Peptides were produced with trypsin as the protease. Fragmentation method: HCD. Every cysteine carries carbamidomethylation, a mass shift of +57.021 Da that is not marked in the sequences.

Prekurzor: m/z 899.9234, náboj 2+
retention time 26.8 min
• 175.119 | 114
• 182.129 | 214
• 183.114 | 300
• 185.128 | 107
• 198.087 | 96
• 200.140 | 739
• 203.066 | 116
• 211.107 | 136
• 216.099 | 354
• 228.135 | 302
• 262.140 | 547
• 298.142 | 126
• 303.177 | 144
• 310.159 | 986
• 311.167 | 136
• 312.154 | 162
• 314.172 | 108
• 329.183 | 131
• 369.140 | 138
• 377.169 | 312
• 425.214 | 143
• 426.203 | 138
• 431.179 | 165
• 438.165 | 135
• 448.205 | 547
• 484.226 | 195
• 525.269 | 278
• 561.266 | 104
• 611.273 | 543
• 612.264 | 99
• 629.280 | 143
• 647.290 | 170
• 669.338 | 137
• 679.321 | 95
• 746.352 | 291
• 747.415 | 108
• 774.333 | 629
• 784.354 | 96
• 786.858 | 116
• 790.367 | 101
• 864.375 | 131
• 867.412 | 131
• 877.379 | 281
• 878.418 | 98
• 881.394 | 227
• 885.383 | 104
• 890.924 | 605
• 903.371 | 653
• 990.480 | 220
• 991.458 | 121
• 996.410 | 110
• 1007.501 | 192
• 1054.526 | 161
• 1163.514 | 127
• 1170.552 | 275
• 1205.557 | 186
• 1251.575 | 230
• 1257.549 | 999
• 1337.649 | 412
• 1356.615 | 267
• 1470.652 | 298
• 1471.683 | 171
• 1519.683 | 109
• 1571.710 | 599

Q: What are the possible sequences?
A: QVTNVK[Biotin]EYYADDK
Est. probability: 90%

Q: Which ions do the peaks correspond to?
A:
* 198.087 = internal TN-H2O
* 200.140 = a2+
* 211.107 = b2-NH3+
* 216.099 = internal TN
* 228.135 = b2+
* 262.140 = y2+
* 312.154 = b3-NH3+
* 329.183 = b3+
* 377.169 = y3+
* 425.214 = b4-H2O+
* 426.203 = b4-NH3+
* 431.179 = y4-NH3+
* 448.205 = y4+
* 484.226 = internal K[Biotin]E
* 525.269 = b5-NH3+
* 611.273 = y5+
* 629.280 = y8++
* 647.290 = internal K[Biotin]EY
* 669.338 = internal TNVK[Biotin]
* 746.352 = internal VK[Biotin]EY
* 774.333 = y6+
* 890.924 = precursor-H2O++
* 903.371 = y7+
* 1007.501 = b7-H2O+
* 1170.552 = b8-H2O+
* 1257.549 = y8+
* 1356.615 = y9+
* 1470.652 = y10+
* 1519.683 = b11-H2O+
* 1571.710 = y11+

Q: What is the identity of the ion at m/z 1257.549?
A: m/z 1257.549 is due to y8+, that is, the last 8 residues (KEYYADDK), charge 1+.

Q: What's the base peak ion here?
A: Peak m/z 1257.549 -> y8+: the last 8 residues (KEYYADDK), charge 1+.

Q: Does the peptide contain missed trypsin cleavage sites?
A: There are none.

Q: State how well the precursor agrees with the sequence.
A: The theoretical m/z is 899.9195, which gives an error of +4.4 ppm.